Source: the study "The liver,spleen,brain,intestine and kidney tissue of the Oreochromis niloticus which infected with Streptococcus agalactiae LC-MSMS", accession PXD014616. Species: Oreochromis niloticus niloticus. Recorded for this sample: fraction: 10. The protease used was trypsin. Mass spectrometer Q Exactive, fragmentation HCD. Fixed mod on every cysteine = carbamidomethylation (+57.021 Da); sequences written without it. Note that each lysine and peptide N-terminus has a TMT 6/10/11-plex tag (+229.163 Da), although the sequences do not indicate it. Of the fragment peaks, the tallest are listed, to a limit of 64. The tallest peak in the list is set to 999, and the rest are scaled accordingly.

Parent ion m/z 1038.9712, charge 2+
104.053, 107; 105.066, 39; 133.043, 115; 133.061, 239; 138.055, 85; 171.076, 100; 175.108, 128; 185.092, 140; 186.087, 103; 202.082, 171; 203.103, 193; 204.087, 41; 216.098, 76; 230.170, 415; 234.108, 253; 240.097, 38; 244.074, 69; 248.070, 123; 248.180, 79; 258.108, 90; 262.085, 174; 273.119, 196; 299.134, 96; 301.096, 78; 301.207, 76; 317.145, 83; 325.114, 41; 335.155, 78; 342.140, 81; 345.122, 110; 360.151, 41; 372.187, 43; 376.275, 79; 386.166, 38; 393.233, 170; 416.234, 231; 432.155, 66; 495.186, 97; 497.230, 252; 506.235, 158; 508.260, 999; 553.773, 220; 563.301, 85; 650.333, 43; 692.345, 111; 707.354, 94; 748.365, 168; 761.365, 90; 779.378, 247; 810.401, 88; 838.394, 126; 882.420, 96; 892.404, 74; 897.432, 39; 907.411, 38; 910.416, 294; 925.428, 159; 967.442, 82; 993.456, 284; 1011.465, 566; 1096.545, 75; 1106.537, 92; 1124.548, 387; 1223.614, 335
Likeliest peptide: YDPSSMTIVSNASCTTN (0.99)
Modified residues: only the fixed ones; Chemical formula: C82[13C]4H138N21[15N]O33S2; Calculated mass: 2075.9343 Da; Mass error: -3.1 ppm; Bond coverage: 12 of 16; Observed mass: 2075.928 Da; Specificity: one end was not made by the enzyme
Interpreted peaks: 104.053 [immonium M] | 133.043 [immonium C(cam)] | 133.061 [y1] | 175.108 [internal TT-CO] | 185.092 [internal PS] | 186.087 [internal NA] | 202.082 [internal SN] | 203.103 [internal TT] | 216.098 [y2-H2O] | 230.170 [intact tag] | 234.108 [y2] | 244.074 [internal CT-H2O] | 248.070 [internal SC] | 262.085 [internal CT] | 273.119 [internal SNA] | 317.145 [y3-H2O] | 335.155 [y3] | 360.151 [internal SNAS] | 372.187 [internal VSNA] | 393.233 [b1] | 495.186 [y4] | 508.260 [b2] | 692.345 [b4] | 761.365 [b5-H2O] | 779.378 [b5] | 882.420 [a6] | 892.404 [b6-H2O] | 910.416 [b6] | 993.456 [b7-H2O] | 1011.465 [b7] | 1096.545 [a8] | 1106.537 [b8-H2O] | 1124.548 [b8] | 1223.614 [b9]